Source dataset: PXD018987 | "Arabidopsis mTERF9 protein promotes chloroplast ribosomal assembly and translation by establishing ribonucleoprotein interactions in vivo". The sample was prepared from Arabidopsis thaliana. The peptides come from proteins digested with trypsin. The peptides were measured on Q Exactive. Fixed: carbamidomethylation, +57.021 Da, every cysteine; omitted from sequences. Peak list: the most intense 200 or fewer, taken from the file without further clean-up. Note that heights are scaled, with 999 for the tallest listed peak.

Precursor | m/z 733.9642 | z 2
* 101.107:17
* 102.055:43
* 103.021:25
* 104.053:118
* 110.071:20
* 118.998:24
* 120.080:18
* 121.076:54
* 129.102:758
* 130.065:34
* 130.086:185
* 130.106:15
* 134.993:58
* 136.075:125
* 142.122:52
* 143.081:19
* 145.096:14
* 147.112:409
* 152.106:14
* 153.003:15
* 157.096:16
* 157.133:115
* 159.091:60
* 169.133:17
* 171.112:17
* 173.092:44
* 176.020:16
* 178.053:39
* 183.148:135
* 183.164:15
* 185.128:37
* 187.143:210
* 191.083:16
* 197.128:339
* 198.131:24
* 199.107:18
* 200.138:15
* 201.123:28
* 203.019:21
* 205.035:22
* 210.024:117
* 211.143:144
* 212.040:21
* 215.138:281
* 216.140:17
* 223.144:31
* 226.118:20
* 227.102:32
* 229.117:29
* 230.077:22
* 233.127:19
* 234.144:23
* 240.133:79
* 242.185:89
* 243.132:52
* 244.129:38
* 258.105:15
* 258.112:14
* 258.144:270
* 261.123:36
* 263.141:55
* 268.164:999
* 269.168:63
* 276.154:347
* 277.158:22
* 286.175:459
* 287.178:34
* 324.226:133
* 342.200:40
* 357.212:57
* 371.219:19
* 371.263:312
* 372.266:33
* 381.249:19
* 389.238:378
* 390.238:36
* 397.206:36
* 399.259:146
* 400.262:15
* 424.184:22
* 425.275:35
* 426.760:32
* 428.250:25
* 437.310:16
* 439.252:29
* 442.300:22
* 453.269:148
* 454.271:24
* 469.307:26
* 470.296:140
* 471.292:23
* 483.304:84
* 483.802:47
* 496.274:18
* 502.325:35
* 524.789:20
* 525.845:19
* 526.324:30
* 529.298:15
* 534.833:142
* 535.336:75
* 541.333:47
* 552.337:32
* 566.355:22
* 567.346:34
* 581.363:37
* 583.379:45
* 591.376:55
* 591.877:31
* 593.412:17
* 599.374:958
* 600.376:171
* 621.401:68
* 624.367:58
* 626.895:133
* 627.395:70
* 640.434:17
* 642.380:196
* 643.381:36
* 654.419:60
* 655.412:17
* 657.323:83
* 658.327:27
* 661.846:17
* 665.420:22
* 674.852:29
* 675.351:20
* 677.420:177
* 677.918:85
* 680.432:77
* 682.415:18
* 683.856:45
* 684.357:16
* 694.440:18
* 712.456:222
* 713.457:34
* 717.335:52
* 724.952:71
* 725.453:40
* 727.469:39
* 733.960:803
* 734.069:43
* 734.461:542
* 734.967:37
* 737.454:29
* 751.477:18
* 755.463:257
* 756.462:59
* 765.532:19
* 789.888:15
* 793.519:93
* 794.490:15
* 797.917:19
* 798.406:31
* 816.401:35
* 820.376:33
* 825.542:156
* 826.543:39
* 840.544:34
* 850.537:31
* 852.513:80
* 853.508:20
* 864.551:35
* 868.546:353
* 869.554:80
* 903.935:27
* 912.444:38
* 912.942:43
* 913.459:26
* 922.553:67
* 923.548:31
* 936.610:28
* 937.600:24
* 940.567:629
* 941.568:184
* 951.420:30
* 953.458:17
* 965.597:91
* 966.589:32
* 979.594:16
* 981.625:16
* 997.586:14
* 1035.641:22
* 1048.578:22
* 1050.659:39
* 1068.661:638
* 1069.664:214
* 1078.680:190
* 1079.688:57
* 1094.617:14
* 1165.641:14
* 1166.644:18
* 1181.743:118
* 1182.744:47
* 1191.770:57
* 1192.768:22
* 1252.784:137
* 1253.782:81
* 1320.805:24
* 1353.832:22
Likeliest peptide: ITAIKDIIPILEK (99%)
Elemental formula: C69H123N15O19 | Monoisotopic mass: 1465.9120 Da | Precursor mass error: +1.3 ppm | Matched intensity: 82% | Bond coverage: 12 of 12 | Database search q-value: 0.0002 | Measured neutral mass: 1465.914 Da
Matched peaks: {"147.11": "y_1", "276.15": "y_2", "389.24": "y_3", "502.33": "y_4", "599.37": "y_5", "712.46": "y_6", "825.54": "y_7", "940.57": "y_8", "1068.66": "y_9", "534.83": "y_9^2", "1181.74": "y_10", "591.38": "y_10^2", "1252.78": "y_11", "626.90": "y_11^2", "1353.83": "y_12", "677.42": "y_12^2", "215.14": "b_2", "286.18": "b_3", "399.26": "b_4", "642.38": "b_6", "755.46": "b_7", "868.55": "b_8", "965.60": "b_9", "483.30": "b_9^2", "1078.68": "b_10", "1191.77": "b_11", "1320.81": "b_12", "129.10": "y_1-H2O", "130.09": "y_1-NH3", "258.14": "y_2-H2O", "581.36": "y_5-H2O", "694.44": "y_6-H2O", "922.55": "y_8-H2O", "1050.66": "y_9-H2O", "526.32": "y_9-NH3^2", "197.13": "b_2-H2O", "268.16": "b_3-H2O", "381.25": "b_4-H2O", "624.37": "b_6-H2O", "737.45": "b_7-H2O", "850.54": "b_8-H2O", "187.14": "a_2", "371.26": "a_4", "727.47": "a_7", "937.60": "a_9", "724.95": "precursor-H2O^2", "733.96": "precursor^2", "145.10": "int TA-CO", "157.13": "int AI-CO", "173.09": "int TA", "183.15": "int IP-CO", "185.13": "int AI", "201.12": "int DI-CO", "211.14": "int IP", "229.12": "int DI", "242.19": "int IK", "243.13": "int LE", "244.13": "int KD", "324.23": "int IIP", "342.20": "int DII", "357.21": "int IKD", "428.25": "int AIKD", "437.31": "int IIPI", "439.25": "int DIIP", "453.27": "int PILE", "470.30": "int IKDI", "101.11": "immonium K", "102.06": "immonium E", "130.11": "y_1-H2O+i", "198.13": "b_2-H2O+i", "216.14": "b_2+i", "269.17": "b_3-H2O+i", "277.16": "y_2+i", "287.18": "b_3+i", "372.27": "a_4+i", "390.24": "y_3+i", "400.26": "b_4+i", "454.27": "int PILE+i", "483.80": "b_9^2+i", "535.34": "y_9^2+i", "591.88": "y_10^2+i", "600.38": "y_5+i", "627.40": "y_11^2+i", "643.38": "b_6+i", "677.92": "y_12^2+i", "713.46": "y_6+i", "725.45": "precursor-H2O^2+i", "734.46": "precursor^2+i", "734.97": "precursor^2+2i", "756.46": "b_7+i", "826.54": "y_7+i", "869.55": "b_8+i", "923.55": "y_8-H2O+i", "941.57": "y_8+i", "1069.66": "y_9+i", "1079.69": "b_10+i", "1182.74": "y_10+i", "1192.77": "b_11+i", "1253.78": "y_11+i"}